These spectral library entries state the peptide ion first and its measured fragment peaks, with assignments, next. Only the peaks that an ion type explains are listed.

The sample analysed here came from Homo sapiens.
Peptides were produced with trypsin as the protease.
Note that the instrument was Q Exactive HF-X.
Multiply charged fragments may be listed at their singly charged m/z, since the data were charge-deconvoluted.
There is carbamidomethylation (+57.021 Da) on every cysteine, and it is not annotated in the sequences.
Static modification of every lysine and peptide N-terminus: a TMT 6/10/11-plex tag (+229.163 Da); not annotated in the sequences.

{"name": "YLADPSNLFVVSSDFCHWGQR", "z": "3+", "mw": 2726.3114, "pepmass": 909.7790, "data": {"101.071": [3, "immonium Q"], "110.071": [18, "immonium H"], "120.081": [35, "immonium F"], "133.043": [2, "immonium C(cam)"], "136.076": [7, "immonium Y"], "157.097": [1, "int. PS-CO"], "159.092": [3, "immonium W"], "167.081": [6, "int. PS-H2O"], "169.097": [2, "int. VS-H2O"], "175.119": [11, "y1"], "185.092": [3, "int. PS"], "186.087": [2, "int. GQ"], "187.107": [2, "int. VS"], "200.140": [2, "int. NL-CO"], "213.087": [1, "int. DP"], "219.149": [4, "int. FV-CO"], "228.134": [1, "int. NL"], "230.170": [44, "whole tag"], "233.165": [2, "int. LF-CO"], "247.144": [4, "int. FV"], "261.159": [2, "int. LF"], "281.124": [16, "int. PSN-H2O"], "284.124": [2, "int. ADP"], "298.097": [2, "int. CH"], "299.135": [11, "int. PSN"], "324.146": [2, "int. HW"], "360.199": [9, "y3"], "365.239": [2, "a1"], "393.234": [7, "b1"], "412.220": [4, "int. PSNL"], "445.165": [2, "int. FCH"], "478.323": [2, "a2"], "506.318": [10, "b2"], "546.278": [10, "y4"], "577.355": [13, "b3"], "666.310": [3, "y5-NH3"], "683.336": [9, "y5"], "692.382": [100, "b4"], "789.435": [6, "b5"], "843.368": [6, "y6"], "858.457": [20, "b6-H2O"], "876.468": [12, "b6"], "962.514": [4, "a7"], "972.499": [12, "b7-H2O"], "990.434": [18, "y7"], "990.508": [46, "b7"], "1075.595": [3, "a8"], "1103.594": [38, "b8"], "1105.462": [3, "y8"], "1192.495": [13, "y9"], "1250.662": [6, "b9"], "1261.508": [2, "y10-H2O"], "1279.526": [34, "y10"], "1349.726": [2, "b10"], "1360.578": [2, "y11-H2O"], "1378.595": [29, "y11"], "1477.661": [15, "y12"], "1624.734": [8, "y13"]}}
How sure: confident

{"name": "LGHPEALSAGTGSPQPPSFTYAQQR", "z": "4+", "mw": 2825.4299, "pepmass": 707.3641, "data": {"101.071": [7, "immonium Q"], "102.055": [15, "immonium E"], "110.071": [13, "immonium H"], "120.081": [72, "immonium F"], "136.076": [11, "immonium Y"], "157.097": [5, "int. SP-CO"], "158.092": [5, "y1-NH3"], "175.119": [34, "y1"], "185.092": [6, "int. SP"], "198.124": [4, "int. PQ-CO"], "226.119": [31, "int. PQ"], "227.103": [4, "int. PE"], "230.170": [50, "whole tag"], "249.123": [4, "int. FT"], "298.140": [9, "int. PEA"], "343.254": [6, "b1"], "400.275": [6, "b2"], "502.276": [8, "y4"], "509.340": [8, "a3"], "537.335": [39, "b3"], "665.336": [9, "y5"], "735.436": [7, "a5"], "745.357": [51, "y13-NH3++"], "763.430": [31, "b5"], "766.383": [11, "y6"], "834.467": [63, "b6"], "913.452": [10, "y7"], "919.555": [11, "a7"], "947.551": [32, "b7"], "1000.485": [20, "y8"], "1016.573": [41, "b8-H2O"], "1034.584": [18, "b8"], "1087.609": [17, "b9-H2O"], "1097.538": [49, "y9"], "1105.620": [11, "b9"], "1162.642": [22, "b10"], "1177.567": [6, "y10-NH3"], "1194.590": [100, "y10"], "1245.678": [16, "b11-H2O"], "1302.701": [12, "b12-H2O"], "1320.706": [7, "b12"], "1389.729": [11, "b13-H2O"], "1407.738": [4, "b13"]}}
How sure: confident

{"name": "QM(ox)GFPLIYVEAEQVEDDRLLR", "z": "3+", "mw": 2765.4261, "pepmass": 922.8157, "data": {"101.071": [11, "immonium Q"], "102.055": [8, "immonium E"], "112.087": [5, "immonium R-NH3"], "120.081": [43, "immonium F"], "136.076": [65, "immonium Y"], "158.092": [8, "y1-NH3"], "175.119": [82, "y1"], "230.170": [94, "whole tag"], "288.203": [16, "y2"], "300.155": [7, "int. VEA"], "324.228": [6, "int. PLI"], "330.233": [24, "a1"], "358.228": [21, "b1"], "394.224": [11, "y6++"], "401.287": [15, "y3"], "441.265": [7, "b2-CH4SO"], "540.360": [6, "y4-NH3"], "557.388": [89, "y4"], "562.286": [8, "b3"], "572.308": [8, "y9++"], "645.356": [42, "b4-CH4SO"], "655.388": [8, "y5-NH3"], "672.415": [100, "y5"], "681.359": [14, "a4"], "709.354": [44, "b4"], "855.493": [32, "b6-CH4SO"], "899.461": [5, "y7-NH3"], "919.493": [32, "b6"], "968.577": [28, "b7-CH4SO"], "1032.574": [32, "b7"], "1326.657": [5, "y11-NH3"], "1343.688": [22, "y11"], "2058.083": [27, "y17"], "2262.171": [17, "y19"], "2345.210": [30, "y20-CH4SO"], "2766.438": [60, "parent"]}}
How sure: confident

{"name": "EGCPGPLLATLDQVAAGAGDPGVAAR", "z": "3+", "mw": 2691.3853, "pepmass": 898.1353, "data": {"101.071": [3, "immonium Q"], "155.081": [3, "int. PG"], "158.092": [2, "y1-NH3"], "171.113": [1, "int. VA"], "173.092": [2, "int. AT"], "175.119": [12, "y1"], "183.149": [4, "int. PL-CO"], "185.129": [1, "int. LA"], "187.144": [3, "int. TL-CO"], "197.128": [1, "int. TL-H2O"], "200.139": [1, "int. QV-CO"], "201.123": [2, "int. LD-CO"], "211.144": [2, "int. PL"], "215.139": [4, "int. TL"], "228.134": [2, "int. QV"], "229.118": [2, "int. LD"], "230.170": [13, "whole tag"], "244.093": [4, "int. DQ"], "246.156": [2, "y2"], "254.150": [3, "int. PGV"], "268.166": [6, "int. GPL"], "317.193": [3, "y3"], "325.188": [3, "int. PGVA"], "330.166": [3, "int. TLD"], "331.218": [1, "a1"], "343.161": [1, "int. DQV"], "357.177": [2, "int. LDQ"], "365.219": [1, "int. PGPL"], "396.224": [1, "int. PGVAA"], "401.203": [2, "int. ATLD"], "478.302": [2, "int. PGPLL"], "548.271": [2, "a3"], "549.339": [1, "int. PGPLLA"], "553.308": [4, "y6-NH3"], "570.336": [100, "y6"], "576.266": [19, "b3"], "673.319": [2, "b4"], "730.340": [29, "b5"], "742.384": [5, "y8"], "813.420": [3, "y9"], "827.392": [14, "b6"], "870.443": [13, "y10"], "912.482": [19, "a7"], "940.476": [56, "b7"], "1012.517": [15, "y12"], "1025.564": [2, "a8"], "1053.561": [38, "b8"], "1111.586": [2, "y13"], "1124.597": [17, "b9"], "1207.634": [9, "b10-H2O"], "1225.645": [9, "b10"], "1320.719": [2, "b11-H2O"], "1338.724": [1, "b11"], "1354.671": [2, "y15"], "1435.749": [1, "b12-H2O"], "1453.754": [4, "b12"], "1680.882": [2, "b14"]}}
How sure: confident